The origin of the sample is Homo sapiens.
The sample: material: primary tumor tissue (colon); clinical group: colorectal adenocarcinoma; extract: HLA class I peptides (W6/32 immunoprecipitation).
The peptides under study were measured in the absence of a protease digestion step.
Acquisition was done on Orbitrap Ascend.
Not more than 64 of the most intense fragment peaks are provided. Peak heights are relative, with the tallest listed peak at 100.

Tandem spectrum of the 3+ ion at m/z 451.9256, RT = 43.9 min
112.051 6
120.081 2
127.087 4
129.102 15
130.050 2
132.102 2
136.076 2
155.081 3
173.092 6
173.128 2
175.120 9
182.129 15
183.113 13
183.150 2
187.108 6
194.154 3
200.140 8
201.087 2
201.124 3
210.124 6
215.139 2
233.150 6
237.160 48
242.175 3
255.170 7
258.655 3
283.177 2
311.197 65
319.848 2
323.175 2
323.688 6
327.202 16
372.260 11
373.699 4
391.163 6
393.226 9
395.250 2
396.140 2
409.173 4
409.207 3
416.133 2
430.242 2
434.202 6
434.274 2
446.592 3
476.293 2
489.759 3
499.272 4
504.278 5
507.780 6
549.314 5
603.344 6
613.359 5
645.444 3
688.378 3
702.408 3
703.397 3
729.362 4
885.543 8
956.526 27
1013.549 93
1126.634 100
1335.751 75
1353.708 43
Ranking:
  QVIGPLTEGQRR, 99%
Modifications: none
Elemental formula: C57H100N20O18
Calculated monoisotopic mass: 1352.7524 Da
Precursor mass error: +1.9 ppm
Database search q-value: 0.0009
Precursor neutral mass: 1352.755 Da
Residues whose order the peaks leave open: G9-R11
Assignments:
112.051 6 unknown
120.081 2 unknown
127.087 4 unknown
129.102 15 unknown
130.050 2 unknown
132.102 2 unknown
136.076 2 unknown
155.081 3 unknown
173.092 6 unknown
173.128 2 unknown
175.120 9 y1
182.129 15 unknown
183.113 13 unknown
183.150 2 unknown
187.108 6 unknown
194.154 3 unknown
200.140 8 a2
201.087 2 unknown
201.124 3 unknown
210.124 6 b2-H2O
215.139 2 unknown
233.150 6 unknown
237.160 48 unknown
242.175 3 unknown
255.170 7 unknown
258.655 3 y4^2
283.177 2 unknown
311.197 65 unknown
319.848 2 unknown
323.175 2 y5^2
323.688 6 unknown
327.202 16 unknown
372.260 11 unknown
373.699 4 y6^2
391.163 6 unknown
393.226 9 unknown
395.250 2 unknown
396.140 2 unknown
409.173 4 unknown
409.207 3 unknown
416.133 2 unknown
430.242 2 y7^2
434.202 6 unknown
434.274 2 unknown
446.592 3 unknown
476.293 2 unknown
489.759 3 unknown
499.272 4 y4-NH3
504.278 5 unknown
507.780 6 unknown
549.314 5 unknown
603.344 6 unknown
613.359 5 y11^2
645.444 3 unknown
688.378 3 unknown
702.408 3 unknown
703.397 3 unknown
729.362 4 y6-NH3
885.543 8 unknown
956.526 27 y8
1013.549 93 y9
1126.634 100 y10
1335.751 75 unknown
1353.708 43 unknown